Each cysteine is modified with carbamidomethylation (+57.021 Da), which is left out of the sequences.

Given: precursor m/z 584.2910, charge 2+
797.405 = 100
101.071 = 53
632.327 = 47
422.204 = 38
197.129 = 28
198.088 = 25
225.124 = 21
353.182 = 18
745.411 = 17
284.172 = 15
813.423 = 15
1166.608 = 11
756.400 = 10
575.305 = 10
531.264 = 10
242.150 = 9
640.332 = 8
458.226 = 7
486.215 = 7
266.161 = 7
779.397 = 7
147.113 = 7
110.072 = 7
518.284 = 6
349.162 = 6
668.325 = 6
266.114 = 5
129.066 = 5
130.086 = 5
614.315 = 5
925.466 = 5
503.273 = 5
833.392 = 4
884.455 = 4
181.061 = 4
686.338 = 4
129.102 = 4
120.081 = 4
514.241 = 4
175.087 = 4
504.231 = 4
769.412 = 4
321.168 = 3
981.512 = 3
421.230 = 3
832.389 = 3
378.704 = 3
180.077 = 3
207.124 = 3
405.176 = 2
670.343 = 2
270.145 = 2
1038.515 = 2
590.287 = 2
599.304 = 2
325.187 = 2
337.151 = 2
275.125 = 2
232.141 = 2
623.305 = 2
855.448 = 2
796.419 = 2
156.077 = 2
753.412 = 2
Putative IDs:
- EGPAGPQGLEGR	probable, 90%
PTMs: none
Elemental formula: C48H78N16O18
Theoretical neutral mass: 1166.5680 Da
Precursor mass error: -0.5 ppm
Stretches of unproven order: E1-G2, P6-E10, G11-R12
Peak assignments:
  101.07 imm. Q
  813.42 y8
  756.40 y7
  266.11 b3-H2O
  884.46 y9
  321.17 y6-H2O++
  981.51 y10
  378.70 y7++
  337.15 b4-H2O
  232.14 y2

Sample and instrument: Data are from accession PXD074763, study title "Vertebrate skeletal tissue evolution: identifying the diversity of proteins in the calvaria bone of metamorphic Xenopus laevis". The sample under study is from Xenopus laevis. Stage NF60 calvaria cleaned with collagenase/trypsin and dried, chondroitinase-treated, then extracted sequentially with 4 M guanidine (E1) and 0.5 M EDTA (E2). SP3 cleanup and trypsin digestion, reversed-phase nanoLC on UltiMate 3000 with Q Exactive HF-X, HCD. Recorded for this sample: material: calvaria bone (frontoparietal); time: stage NF60 (metamorphic tadpole). Proteins were proteolysed with trypsin. Spectra were acquired on Q Exactive HF-X. These are deconvoluted peaks, so an ion of higher charge, the precursor included, can appear at its 1+ m/z.